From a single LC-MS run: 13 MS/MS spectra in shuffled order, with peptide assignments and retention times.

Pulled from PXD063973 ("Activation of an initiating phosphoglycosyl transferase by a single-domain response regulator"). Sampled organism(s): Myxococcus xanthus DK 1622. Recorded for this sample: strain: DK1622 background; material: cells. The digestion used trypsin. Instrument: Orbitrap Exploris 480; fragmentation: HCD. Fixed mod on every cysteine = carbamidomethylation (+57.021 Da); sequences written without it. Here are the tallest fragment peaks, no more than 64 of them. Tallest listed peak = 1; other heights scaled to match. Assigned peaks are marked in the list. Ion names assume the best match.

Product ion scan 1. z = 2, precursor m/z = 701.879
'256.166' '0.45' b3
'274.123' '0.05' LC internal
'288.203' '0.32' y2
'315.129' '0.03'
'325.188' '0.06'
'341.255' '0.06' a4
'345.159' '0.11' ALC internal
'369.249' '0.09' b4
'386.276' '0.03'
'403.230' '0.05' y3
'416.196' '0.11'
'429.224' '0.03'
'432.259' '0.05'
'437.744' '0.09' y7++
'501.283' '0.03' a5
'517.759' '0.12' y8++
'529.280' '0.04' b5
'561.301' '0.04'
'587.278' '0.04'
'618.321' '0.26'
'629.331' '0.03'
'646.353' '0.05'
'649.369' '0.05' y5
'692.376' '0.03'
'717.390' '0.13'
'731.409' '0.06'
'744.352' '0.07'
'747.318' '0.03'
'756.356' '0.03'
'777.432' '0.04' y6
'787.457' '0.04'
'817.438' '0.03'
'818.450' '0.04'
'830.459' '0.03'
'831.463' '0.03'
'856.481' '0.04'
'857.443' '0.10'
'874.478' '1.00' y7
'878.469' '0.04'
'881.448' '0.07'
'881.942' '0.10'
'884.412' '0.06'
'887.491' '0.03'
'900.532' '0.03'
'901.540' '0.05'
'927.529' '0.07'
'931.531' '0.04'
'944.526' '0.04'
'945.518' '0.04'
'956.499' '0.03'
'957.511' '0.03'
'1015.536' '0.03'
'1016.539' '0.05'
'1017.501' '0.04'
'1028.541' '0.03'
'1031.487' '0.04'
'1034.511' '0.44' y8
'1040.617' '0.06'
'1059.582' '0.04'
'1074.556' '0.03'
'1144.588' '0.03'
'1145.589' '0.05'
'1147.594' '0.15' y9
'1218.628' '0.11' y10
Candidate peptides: {"ALALCPQFVDIR": "99%"}
Likely interfering peptide: KAETDAQLVAENIATQLER (3+), giving y5 646.353, y6 717.390, b7 744.352, b8 857.443, b9 956.499
RT (min): 31.3

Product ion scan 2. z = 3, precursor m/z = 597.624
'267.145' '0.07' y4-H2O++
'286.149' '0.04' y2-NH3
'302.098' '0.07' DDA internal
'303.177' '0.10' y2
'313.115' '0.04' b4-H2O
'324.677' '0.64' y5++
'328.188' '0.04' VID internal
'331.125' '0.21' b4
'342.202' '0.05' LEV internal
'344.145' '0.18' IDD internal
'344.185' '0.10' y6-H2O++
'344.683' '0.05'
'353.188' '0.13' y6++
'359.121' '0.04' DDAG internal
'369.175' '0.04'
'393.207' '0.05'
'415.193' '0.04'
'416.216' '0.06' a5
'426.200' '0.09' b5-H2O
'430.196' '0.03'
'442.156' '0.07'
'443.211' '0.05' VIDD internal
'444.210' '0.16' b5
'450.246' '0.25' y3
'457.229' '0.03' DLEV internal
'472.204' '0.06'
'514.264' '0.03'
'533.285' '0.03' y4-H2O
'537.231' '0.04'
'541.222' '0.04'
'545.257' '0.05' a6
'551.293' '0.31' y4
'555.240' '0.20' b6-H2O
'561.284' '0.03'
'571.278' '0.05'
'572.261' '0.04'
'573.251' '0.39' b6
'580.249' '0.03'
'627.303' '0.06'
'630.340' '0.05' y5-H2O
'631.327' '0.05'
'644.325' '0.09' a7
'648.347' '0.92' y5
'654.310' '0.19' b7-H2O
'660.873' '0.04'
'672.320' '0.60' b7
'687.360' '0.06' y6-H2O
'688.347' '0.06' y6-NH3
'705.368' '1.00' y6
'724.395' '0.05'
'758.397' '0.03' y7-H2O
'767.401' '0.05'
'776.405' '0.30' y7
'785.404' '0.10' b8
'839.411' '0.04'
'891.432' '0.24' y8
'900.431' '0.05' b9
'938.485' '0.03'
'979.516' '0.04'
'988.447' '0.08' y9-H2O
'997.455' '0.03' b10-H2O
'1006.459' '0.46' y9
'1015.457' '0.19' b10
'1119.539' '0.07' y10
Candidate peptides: {"TGGDLEVIDDAGPTFQR": "99%"}
RT (min): 25.6

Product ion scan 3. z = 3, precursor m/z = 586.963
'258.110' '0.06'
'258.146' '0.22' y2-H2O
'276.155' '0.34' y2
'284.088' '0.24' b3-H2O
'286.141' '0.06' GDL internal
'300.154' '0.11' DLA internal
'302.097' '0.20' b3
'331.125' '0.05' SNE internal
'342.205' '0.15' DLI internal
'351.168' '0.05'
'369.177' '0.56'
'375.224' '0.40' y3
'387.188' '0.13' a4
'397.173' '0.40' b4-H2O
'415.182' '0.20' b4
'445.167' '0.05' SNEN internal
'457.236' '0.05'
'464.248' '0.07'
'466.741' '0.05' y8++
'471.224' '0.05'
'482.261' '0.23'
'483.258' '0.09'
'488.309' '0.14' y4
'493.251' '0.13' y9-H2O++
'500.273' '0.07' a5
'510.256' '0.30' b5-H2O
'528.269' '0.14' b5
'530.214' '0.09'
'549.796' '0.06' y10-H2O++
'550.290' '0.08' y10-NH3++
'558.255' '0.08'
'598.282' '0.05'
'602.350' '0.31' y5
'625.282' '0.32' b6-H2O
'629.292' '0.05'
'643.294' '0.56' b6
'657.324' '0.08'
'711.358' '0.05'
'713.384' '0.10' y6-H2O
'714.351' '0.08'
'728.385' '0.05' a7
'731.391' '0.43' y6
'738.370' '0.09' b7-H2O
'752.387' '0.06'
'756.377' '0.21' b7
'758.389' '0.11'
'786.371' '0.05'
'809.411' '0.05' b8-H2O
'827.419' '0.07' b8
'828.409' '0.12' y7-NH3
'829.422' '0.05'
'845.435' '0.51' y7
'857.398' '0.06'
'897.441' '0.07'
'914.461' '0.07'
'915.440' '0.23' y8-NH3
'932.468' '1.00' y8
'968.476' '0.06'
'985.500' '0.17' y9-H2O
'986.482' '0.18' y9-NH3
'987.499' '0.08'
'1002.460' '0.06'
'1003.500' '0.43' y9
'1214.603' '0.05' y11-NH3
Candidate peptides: {"EGDLIDLASNENIVEK": "99%"}
RT (min): 28.2

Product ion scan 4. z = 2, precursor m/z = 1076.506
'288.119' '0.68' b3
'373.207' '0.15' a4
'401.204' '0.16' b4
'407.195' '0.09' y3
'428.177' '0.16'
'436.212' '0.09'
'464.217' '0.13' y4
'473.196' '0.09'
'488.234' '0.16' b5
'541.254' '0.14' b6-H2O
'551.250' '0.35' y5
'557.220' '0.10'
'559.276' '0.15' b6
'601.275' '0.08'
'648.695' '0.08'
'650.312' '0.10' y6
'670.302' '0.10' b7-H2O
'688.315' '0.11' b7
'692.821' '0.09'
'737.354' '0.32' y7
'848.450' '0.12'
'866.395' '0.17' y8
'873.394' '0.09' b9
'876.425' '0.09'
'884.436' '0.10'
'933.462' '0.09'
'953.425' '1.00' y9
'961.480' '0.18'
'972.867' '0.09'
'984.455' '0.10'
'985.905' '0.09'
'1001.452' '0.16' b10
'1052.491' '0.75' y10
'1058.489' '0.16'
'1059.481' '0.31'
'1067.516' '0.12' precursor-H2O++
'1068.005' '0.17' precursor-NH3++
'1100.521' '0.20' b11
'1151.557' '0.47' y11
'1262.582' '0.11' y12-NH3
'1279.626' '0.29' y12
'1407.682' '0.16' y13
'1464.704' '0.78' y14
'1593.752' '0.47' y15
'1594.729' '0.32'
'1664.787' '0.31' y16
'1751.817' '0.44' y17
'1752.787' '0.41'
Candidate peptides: {"SEALSAEGQQVVSESVSGMEK": "99%"}
RT (min): 25.2

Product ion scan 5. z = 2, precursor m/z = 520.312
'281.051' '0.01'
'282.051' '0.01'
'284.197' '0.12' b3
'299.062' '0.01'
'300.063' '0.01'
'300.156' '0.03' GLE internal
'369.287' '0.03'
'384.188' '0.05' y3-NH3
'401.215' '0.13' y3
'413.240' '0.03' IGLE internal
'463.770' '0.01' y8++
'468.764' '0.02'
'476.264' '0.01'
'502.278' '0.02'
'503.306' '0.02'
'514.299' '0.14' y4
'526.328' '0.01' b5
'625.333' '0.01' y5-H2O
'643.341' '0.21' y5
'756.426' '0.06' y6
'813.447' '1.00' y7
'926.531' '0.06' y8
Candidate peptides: {"LIGLEIPER": "99%"}
RT (min): 27.4

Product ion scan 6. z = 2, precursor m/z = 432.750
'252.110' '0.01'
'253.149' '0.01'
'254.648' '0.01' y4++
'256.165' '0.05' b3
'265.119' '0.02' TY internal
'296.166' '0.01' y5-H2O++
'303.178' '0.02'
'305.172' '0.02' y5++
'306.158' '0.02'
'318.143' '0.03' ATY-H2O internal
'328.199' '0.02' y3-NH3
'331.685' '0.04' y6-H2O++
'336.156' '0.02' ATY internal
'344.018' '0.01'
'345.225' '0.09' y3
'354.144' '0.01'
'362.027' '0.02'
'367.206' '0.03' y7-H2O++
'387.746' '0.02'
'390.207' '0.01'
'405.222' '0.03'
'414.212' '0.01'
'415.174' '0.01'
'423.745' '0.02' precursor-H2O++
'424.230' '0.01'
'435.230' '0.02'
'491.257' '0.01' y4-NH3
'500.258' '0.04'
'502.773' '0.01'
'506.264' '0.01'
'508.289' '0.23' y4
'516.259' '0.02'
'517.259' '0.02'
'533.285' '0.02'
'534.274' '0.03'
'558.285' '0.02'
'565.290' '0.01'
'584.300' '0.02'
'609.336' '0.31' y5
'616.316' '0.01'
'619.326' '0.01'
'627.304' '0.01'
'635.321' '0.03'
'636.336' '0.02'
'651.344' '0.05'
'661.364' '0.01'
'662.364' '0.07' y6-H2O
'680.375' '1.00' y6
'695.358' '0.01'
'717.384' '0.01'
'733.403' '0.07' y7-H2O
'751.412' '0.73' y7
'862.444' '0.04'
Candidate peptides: {"IAATYVAR": "99%"}
RT (min): 13.6

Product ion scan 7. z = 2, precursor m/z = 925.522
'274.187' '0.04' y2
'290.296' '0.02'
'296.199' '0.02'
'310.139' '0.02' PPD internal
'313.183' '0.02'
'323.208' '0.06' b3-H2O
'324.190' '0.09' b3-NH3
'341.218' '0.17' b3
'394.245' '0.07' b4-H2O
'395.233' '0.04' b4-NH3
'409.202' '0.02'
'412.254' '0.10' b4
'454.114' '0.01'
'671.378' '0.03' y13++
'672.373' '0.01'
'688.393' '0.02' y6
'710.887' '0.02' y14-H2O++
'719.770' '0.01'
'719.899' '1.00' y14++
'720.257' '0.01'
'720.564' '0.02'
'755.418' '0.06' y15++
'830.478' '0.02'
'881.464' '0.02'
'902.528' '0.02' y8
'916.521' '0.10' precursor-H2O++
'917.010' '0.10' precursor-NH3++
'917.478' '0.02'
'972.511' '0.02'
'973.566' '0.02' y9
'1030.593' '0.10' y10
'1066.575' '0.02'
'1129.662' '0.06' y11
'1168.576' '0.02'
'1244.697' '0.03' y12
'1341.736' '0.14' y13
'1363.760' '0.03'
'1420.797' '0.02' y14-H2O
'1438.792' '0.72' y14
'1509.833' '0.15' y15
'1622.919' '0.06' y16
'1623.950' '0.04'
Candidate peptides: {"QVIAPPDVGATLSVVEVR": "99%"}
RT (min): 32.9

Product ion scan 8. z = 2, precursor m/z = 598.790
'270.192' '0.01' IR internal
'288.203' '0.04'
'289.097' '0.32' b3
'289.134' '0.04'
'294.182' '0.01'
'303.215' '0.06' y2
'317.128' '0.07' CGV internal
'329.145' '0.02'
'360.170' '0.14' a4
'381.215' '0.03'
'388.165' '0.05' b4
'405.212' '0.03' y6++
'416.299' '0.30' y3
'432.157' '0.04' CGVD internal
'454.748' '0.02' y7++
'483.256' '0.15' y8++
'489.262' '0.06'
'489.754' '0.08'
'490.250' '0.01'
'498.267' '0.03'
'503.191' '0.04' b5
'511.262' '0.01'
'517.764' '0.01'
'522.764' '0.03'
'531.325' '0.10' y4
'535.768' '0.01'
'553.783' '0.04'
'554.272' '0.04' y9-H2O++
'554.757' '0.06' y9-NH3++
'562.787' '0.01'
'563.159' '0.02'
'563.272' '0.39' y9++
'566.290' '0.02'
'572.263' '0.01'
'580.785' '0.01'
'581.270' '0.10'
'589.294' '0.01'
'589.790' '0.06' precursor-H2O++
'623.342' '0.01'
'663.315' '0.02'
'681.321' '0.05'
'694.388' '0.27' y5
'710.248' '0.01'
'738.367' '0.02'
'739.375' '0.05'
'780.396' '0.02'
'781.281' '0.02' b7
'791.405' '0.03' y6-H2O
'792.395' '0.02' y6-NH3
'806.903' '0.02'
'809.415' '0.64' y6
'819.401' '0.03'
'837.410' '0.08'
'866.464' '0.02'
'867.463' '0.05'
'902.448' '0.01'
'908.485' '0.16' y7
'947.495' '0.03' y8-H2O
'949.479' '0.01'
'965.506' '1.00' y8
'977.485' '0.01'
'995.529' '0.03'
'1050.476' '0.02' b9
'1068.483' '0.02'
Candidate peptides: {"ACGVDYDIRK": "99%"}
Likely interfering peptide: AEQKDLESFK (2+), giving y2 294.182, b3 329.145, y3 381.215, y5 623.342, y6 738.367, y7 866.464
RT (min): 12.8

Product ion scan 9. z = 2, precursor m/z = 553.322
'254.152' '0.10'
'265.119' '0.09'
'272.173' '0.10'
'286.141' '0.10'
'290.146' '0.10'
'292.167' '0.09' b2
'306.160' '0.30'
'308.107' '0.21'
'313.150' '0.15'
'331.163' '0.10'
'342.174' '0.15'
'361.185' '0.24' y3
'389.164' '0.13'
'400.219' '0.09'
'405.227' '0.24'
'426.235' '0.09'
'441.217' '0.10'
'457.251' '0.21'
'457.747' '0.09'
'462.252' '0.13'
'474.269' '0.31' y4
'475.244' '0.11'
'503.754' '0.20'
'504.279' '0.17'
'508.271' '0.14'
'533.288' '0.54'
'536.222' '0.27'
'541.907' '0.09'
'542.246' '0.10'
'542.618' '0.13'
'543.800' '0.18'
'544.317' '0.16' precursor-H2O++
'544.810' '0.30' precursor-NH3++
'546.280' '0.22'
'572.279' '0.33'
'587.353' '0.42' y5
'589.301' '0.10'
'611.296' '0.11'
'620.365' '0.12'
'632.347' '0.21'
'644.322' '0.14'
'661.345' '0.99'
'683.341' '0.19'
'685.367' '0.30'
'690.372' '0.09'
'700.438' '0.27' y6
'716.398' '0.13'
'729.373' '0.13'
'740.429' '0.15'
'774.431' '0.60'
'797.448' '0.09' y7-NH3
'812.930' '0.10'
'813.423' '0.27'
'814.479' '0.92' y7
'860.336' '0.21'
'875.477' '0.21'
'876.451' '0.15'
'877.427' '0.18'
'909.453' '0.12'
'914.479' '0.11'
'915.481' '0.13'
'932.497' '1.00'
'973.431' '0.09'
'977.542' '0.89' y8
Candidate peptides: {"KYNLLIGER": "99%"}
RT (min): 19.4

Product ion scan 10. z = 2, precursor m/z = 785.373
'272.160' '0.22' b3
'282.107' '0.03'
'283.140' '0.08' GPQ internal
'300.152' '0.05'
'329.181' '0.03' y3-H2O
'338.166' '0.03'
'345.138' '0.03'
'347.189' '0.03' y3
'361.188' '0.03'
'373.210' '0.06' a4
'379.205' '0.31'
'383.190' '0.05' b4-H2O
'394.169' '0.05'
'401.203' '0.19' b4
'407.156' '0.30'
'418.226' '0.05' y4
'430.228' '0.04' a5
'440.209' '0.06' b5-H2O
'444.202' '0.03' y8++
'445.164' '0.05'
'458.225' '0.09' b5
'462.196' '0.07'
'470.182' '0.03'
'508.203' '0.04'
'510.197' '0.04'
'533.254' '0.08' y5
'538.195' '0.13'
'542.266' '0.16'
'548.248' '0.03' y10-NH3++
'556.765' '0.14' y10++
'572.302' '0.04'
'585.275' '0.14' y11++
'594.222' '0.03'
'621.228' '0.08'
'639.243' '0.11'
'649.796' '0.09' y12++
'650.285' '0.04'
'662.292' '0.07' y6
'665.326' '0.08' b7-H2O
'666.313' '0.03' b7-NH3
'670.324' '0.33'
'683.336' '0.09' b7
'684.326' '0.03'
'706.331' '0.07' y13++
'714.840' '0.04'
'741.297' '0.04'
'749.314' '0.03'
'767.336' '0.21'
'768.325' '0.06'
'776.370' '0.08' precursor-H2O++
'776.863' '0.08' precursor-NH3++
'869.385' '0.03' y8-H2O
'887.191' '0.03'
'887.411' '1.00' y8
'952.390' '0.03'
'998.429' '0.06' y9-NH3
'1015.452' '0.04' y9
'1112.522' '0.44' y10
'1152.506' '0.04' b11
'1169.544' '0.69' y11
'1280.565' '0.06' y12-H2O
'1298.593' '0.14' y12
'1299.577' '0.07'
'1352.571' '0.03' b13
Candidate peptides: {"TGLEGPQPQEDAEAK": "99%"}
RT (min): 13.7

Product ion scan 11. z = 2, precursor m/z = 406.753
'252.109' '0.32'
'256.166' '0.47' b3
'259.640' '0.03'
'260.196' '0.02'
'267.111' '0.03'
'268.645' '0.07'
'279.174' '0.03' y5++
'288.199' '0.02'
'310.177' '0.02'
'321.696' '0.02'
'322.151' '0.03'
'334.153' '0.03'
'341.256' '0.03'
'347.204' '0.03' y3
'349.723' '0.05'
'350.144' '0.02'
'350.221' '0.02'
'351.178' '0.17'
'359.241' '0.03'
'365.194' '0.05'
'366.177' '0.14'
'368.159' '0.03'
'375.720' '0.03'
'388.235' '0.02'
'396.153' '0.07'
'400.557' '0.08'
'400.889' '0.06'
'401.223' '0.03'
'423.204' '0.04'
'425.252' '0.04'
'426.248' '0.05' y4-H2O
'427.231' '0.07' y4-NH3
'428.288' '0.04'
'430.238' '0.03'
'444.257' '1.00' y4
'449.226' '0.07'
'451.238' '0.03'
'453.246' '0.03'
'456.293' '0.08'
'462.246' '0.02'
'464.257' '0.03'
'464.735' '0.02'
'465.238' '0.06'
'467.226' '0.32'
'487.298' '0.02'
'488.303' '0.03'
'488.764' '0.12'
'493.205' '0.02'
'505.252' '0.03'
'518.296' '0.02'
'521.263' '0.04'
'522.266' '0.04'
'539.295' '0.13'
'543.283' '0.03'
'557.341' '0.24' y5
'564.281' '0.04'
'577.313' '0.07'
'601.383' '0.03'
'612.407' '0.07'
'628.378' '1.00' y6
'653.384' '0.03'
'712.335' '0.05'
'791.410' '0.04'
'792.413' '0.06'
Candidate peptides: {"ALALPTAR": "99%"}
RT (min): 19.5

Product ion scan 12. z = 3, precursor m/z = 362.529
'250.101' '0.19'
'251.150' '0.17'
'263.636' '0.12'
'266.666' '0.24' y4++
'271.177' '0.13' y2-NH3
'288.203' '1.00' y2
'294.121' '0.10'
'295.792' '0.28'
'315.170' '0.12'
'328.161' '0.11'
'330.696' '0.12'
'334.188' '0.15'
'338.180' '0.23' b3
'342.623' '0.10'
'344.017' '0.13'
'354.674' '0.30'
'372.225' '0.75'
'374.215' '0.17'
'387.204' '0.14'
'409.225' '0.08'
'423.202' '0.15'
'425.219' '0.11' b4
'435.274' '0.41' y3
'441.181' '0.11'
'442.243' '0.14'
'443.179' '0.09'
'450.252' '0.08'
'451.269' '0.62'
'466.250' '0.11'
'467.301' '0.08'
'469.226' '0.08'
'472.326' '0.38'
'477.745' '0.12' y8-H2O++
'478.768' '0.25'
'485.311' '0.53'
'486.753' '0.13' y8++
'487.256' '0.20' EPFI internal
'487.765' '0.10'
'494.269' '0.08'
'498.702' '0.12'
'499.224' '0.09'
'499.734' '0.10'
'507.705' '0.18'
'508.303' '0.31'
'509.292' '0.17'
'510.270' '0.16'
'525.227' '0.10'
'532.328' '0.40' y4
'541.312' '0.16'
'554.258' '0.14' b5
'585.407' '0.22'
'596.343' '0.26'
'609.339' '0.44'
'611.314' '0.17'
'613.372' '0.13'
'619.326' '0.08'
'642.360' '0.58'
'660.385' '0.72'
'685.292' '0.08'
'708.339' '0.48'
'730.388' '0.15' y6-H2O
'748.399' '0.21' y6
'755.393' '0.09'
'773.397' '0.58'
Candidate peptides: {"LSHSEPFIR": "99%"}
Likely interfering peptide: VTLMTVHASK (3+), giving y4 442.243, y5 541.312, y6 642.360, y7 773.397
RT (min): 15.3

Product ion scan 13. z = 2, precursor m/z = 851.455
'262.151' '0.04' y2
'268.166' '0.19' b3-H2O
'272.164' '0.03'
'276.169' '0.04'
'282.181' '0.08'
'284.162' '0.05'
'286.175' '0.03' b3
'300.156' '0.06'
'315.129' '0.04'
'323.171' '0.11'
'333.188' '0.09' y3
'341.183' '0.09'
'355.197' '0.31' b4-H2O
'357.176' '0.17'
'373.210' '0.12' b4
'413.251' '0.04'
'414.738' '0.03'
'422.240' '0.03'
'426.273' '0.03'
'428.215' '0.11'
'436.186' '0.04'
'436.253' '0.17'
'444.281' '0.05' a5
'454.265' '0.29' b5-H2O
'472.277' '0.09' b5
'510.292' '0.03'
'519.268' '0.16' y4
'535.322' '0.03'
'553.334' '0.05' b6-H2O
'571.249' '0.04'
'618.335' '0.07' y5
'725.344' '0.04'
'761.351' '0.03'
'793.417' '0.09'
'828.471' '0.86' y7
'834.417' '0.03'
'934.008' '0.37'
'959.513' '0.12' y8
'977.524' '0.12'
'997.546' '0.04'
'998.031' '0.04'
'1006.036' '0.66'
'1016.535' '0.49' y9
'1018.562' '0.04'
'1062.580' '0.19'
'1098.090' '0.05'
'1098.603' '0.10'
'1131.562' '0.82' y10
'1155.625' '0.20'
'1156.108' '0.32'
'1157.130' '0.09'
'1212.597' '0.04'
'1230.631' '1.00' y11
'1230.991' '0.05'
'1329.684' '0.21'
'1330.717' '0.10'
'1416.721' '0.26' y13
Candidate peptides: {"ATISVVDGMPIVWASR": "99%"}
RT (min): 35.2